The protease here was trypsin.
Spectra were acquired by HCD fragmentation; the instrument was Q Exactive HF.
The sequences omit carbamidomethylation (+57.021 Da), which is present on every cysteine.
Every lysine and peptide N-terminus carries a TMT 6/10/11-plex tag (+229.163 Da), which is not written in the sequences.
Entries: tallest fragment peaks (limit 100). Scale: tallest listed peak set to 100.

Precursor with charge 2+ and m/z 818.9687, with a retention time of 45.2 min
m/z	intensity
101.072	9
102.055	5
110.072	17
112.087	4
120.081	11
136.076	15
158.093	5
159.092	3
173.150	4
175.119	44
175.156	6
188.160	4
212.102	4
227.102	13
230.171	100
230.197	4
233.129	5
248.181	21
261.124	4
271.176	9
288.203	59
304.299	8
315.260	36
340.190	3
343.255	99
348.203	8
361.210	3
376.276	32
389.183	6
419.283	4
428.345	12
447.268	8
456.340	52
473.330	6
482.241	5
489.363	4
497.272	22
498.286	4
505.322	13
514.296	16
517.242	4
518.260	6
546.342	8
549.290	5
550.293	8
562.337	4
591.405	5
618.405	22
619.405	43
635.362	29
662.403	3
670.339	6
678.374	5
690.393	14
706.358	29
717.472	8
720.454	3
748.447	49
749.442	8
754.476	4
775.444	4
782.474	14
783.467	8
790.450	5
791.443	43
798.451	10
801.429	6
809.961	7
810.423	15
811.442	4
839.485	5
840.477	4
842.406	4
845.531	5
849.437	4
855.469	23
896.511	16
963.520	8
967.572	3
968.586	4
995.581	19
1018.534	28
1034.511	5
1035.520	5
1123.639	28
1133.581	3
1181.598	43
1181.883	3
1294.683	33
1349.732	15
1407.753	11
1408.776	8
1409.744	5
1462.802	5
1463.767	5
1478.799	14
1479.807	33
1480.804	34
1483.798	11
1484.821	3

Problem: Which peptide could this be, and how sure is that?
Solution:
1. LIYYGGVQPEIR (secure, 99%)

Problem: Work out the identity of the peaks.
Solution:
175.119 → y1
288.203 → y2
514.296 → y4
798.451 → y7
855.469 → y8
1018.534 → y9
1181.598 → y10
1294.683 → y11
343.255 → b1
456.340 → b2
619.405 → b3
782.474 → b4
839.485 → b5
896.511 → b6
995.581 → b7
1123.639 → b8
1349.732 → b10
158.093 → y1-NH3
271.176 → y2-NH3
497.272 → y4-NH3
315.260 → a1
428.345 → a2
591.405 → a3
754.476 → a4
809.961 → parent-H2O++
227.102 → int(PE)
340.190 → int(PEI)
101.072 → imm(Q)
102.055 → imm(E)
112.087 → imm(R-NH3)
136.076 → imm(Y)
230.171 → intact tag